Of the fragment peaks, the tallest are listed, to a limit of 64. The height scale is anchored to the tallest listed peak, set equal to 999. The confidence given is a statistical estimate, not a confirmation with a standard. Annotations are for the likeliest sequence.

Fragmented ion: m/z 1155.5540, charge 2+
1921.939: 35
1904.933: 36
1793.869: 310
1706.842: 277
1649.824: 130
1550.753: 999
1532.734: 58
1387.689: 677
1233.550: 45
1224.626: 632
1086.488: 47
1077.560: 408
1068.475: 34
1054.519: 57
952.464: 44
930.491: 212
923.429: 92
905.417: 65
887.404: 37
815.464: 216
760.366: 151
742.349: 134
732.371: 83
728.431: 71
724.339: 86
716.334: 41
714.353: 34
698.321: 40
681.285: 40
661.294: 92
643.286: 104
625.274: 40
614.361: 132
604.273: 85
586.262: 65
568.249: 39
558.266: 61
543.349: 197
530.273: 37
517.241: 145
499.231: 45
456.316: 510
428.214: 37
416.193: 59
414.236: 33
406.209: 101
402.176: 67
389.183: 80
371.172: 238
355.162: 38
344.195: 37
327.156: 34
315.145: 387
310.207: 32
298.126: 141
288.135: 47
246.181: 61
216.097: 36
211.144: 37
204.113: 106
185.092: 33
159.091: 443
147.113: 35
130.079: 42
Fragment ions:
y1	147.113
immonium W	159.091
b2-H2O	185.092
internal PL	211.144
internal QS	216.097
y2	246.181
internal TW	288.135
internal WQ	315.145
b3-H2O	371.172
b3	389.183
internal WQS	402.176
internal TWQ	416.193
y4	456.316
b4-H2O	499.231
b4	517.241
y10-H2O^2	530.273
y5	543.349
b5-H2O	586.262
b5	604.273
b6-H2O	643.286
b6	661.294
y7	728.431
a7	732.371
b7-H2O	742.349
b7	760.366
y8	815.464
b8-H2O	905.417
b8	923.429
y9	930.491
y17-H2O^2	952.464
y18^2	1054.519
b9-H2O	1068.475
y10	1077.560
b9	1086.488
y11	1224.626
b10	1233.550
y12	1387.689
y13-H2O	1532.734
y13	1550.753
y14	1649.824
y15	1706.842
y16	1793.869
y17	1921.939
Matches:
1. TTWQSGVYYFFDSNASPLVK | 0.99
Mods: none
Calculated monoisotopic mass: 2309.1004 Da
Share of listed intensity explained: 86%
Cleavages seen: 16 of 19
Source protein: Zinc metalloproteinase (HPBE_LOCUS23140, A0A183GKC3)
Position in protein: 135-154
Neutral mass: 2309.093 Da

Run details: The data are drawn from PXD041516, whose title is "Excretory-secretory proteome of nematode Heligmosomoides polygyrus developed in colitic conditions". Organism(s): Heligmosomoides polygyrus bakeri. The study compares the excretory-secretory proteins of Heligmosomoides polygyrus bakeri fourth-stage larvae, males and females, that developed in mice with dextran sulphate sodium-induced colitis or in untreated control mice. Larvae were collected six days after infection, cultured by sex, and their secreted proteins identified by LC-MS/MS. Experimental condition: material: excretory-secretory products; time: L4 stage (6 days post infection). The peptides come from proteins digested with trypsin. Source instrument: LTQ Orbitrap Elite.